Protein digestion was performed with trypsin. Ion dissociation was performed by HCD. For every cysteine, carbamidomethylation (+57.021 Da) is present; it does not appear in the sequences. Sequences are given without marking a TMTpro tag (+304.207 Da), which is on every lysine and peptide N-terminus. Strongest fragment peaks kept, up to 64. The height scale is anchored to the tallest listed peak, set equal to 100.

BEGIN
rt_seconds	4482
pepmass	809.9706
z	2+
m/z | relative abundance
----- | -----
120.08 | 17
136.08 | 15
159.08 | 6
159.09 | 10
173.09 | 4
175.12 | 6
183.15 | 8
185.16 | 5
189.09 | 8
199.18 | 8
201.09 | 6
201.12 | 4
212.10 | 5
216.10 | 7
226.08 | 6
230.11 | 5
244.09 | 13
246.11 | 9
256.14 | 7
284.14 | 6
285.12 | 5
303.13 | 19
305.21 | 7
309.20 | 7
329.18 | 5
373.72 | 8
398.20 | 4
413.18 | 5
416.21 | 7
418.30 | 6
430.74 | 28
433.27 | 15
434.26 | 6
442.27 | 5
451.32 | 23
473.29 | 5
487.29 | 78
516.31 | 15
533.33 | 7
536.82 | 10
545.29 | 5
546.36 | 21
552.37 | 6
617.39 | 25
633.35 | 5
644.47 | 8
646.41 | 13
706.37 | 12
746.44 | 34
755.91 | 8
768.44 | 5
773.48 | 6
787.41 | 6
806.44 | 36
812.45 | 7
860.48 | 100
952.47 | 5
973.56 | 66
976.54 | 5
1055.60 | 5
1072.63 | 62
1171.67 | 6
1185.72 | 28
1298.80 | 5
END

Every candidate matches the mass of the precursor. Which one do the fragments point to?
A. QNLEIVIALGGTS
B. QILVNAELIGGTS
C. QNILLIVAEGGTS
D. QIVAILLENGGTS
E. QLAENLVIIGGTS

E

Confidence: very strong
Matched peaks: 159.08 is internal GT, 173.09 is internal AE-CO, 189.09 is y2-H2O, 201.09 is internal AE, 216.10 is internal GGT, 226.08 is internal EN-H2O, 244.09 is internal EN, 246.11 is y3-H2O, 303.13 is y4-H2O, 305.21 is tag ion, 329.18 is internal IGGT, 416.21 is y5-H2O, 433.27 is b1, 546.36 is b2, 617.39 is b3, 746.44 is b4, 860.48 is b5, 973.56 is b6, 1055.60 is b7-NH3, 1072.63 is b7, 1185.72 is b8, 1298.80 is b9